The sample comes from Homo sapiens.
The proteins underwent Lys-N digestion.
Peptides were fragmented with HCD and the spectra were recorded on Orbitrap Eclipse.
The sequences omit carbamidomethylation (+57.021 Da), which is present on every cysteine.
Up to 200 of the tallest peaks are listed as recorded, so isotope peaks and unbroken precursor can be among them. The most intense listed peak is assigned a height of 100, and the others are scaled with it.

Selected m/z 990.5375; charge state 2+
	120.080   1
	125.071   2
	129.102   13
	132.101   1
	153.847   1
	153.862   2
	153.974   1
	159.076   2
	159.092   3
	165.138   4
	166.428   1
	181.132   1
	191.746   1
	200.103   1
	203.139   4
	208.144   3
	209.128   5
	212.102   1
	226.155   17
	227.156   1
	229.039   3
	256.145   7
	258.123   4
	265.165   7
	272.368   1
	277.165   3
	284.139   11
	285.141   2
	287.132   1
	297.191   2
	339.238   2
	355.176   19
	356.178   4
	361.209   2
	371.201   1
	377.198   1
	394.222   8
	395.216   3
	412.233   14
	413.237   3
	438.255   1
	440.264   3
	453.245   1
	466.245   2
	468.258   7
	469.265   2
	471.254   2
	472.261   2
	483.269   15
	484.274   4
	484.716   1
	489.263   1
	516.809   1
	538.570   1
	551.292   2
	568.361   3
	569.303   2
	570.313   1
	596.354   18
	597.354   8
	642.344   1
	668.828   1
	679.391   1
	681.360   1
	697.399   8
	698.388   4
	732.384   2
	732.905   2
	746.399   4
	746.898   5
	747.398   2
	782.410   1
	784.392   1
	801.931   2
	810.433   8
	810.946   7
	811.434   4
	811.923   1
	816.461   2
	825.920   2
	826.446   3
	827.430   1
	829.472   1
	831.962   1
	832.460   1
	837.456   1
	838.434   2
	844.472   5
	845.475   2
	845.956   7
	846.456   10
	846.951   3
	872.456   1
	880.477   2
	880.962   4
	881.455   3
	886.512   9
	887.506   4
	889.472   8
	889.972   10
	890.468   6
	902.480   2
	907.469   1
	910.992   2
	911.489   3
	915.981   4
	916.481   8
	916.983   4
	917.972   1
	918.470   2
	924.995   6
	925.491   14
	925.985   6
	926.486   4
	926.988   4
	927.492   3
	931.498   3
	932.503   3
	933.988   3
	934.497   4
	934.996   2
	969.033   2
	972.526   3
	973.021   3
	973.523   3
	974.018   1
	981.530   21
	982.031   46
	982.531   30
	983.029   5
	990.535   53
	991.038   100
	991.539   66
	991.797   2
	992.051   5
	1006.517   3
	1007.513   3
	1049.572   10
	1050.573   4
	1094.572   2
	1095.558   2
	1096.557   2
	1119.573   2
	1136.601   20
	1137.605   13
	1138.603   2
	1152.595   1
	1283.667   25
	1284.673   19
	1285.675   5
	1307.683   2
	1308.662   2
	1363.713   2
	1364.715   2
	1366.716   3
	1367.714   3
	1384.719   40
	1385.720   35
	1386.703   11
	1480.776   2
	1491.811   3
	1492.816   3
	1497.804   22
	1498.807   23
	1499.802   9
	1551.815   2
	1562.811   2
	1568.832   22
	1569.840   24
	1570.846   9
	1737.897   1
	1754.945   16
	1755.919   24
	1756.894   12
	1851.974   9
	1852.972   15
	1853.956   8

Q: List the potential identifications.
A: KPWALTFSYGRALQASAL
Match probability: 99%
Also possible: none found

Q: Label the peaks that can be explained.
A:
y1	132.10
y2	203.14
y4	361.21
y5	489.26
y8	829.47
y9	886.51
y10	1049.57
y11	1136.60
y12	1283.67
y12++	642.34
y13	1384.72
y14	1497.80
y15	1568.83
y16	1754.95
y17	1851.97
b2	226.16
b3	412.23
b4	483.27
b5	596.35
b6	697.40
b7	844.47
b8	931.50
b9	1094.57
b11	1307.68
b13	1491.81
b13++	746.40
b14++	810.43
b15++	845.96
b16++	889.47
b17++	925.00
y5-H2O	471.25
y11-NH3	1119.57
y13-H2O	1366.72
y14-NH3	1480.78
y15-NH3	1551.82
y16-NH3	1737.90
y17-NH3++	917.97
b2-H2O	208.14
b2-NH3	209.13
b3-H2O	394.22
b4-NH3	466.25
b6-H2O	679.39
b7-H2O	826.45
b7-NH3	827.43
b12-NH3++	681.36
b14-NH3++	801.93
b15-NH3++	837.46
b16-H2O++	880.48
b16-NH3++	880.96
b17-H2O++	915.98
b17-NH3++	916.48
a5	568.36
precursor-H2O++	981.53
precursor-NH3++	982.03
precursor++	990.54
internal AS	159.08
internal QA	200.10
internal PW-CO	256.15
internal WA	258.12
internal PW	284.14
internal QAS	287.13
internal PWA	355.18
internal PWAL	468.26
internal PWALT	569.30
F immonium	120.08
W immonium	159.09
b2 M+1	227.16
internal PW M+1	285.14
internal PWA M+1	356.18
b3 M+1	413.24
internal PWAL M+1	469.27
b4 M+1	484.27
b5 M+1	597.35
b13++ M+1	746.90
b13++ M+2	747.40
b7 M+1	845.48
b15++ M+1	846.46
b15++ M+2	846.95
b16++ M+1	889.97
b16++ M+2	890.47
b17-NH3++ M+1	916.98
y17-NH3++ M+1	918.47
b8 M+1	932.50
precursor-NH3++ M+1	982.53
precursor-NH3++ M+2	983.03
precursor++ M+1	991.04
precursor++ M+2	991.54
y10 M+1	1050.57
y11 M+1	1137.61
y11 M+2	1138.60
y12 M+1	1284.67
y12 M+2	1285.68
y13-H2O M+1	1367.71
y13 M+1	1385.72
b13 M+1	1492.82
y14 M+1	1498.81
y14 M+2	1499.80
y15 M+1	1569.84
y15 M+2	1570.85
y17 M+1	1852.97

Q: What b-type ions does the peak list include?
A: b2, b3, b4, b5, b6, b7, b8, b9, b11, b13, b14, b15, b16 and b17.

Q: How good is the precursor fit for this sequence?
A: Compared with the calculated m/z (990.5387), the error amounts to -1.2 ppm.

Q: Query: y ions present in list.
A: y1, y2, y4, y5, y8, y9, y10, y11, y12, y13, y14, y15, y16 and y17.